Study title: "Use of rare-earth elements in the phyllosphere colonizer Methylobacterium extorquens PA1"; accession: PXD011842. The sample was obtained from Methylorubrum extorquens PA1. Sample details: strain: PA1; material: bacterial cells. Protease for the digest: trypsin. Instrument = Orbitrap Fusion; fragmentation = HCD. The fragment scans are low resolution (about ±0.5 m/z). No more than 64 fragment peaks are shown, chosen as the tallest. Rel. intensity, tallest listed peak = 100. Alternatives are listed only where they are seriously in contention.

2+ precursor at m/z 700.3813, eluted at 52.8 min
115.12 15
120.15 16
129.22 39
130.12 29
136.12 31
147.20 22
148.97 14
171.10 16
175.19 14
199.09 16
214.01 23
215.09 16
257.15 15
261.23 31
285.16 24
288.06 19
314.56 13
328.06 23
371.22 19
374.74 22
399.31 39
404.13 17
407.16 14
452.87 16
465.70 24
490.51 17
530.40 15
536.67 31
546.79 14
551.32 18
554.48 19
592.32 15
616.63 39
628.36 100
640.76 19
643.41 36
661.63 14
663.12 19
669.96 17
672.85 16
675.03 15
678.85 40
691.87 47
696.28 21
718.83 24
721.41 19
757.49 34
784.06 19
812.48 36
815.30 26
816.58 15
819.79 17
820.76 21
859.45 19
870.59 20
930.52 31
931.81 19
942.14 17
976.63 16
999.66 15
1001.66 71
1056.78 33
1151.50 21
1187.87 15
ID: (carb)-AVNAAADKLEINK
How sure: good
Lower-ranked matches: none found
Mods: carbamylation on the N-terminus
Calculated monoisotopic mass: 1398.7467 Da
Error: +1.0 ppm
Backbone bonds with an ion: 9 of 12
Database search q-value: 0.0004
Protein match: Fe-S cluster assembly ATPase SufC (sufC, A0A1S1P444)
Position in protein: 123-135
Precursor neutral mass: 1398.748 Da
Order not fixed by the main ion series: D7-K8, L9-I11
Labelled peaks:
m/z 115.12: b(1)
m/z 129.22: y(1)-H2O
m/z 147.20: y(1)
m/z 214.01: b(2)
m/z 261.23: y(2)
m/z 328.06: b(3)
m/z 371.22: a(4)
m/z 399.31: b(4)
m/z 616.63: y(5)
m/z 643.41: y(12) 2+
m/z 691.87: precursor-H2O 2+
m/z 859.45: y(7)
m/z 930.52: y(8)
m/z 1001.66: y(9)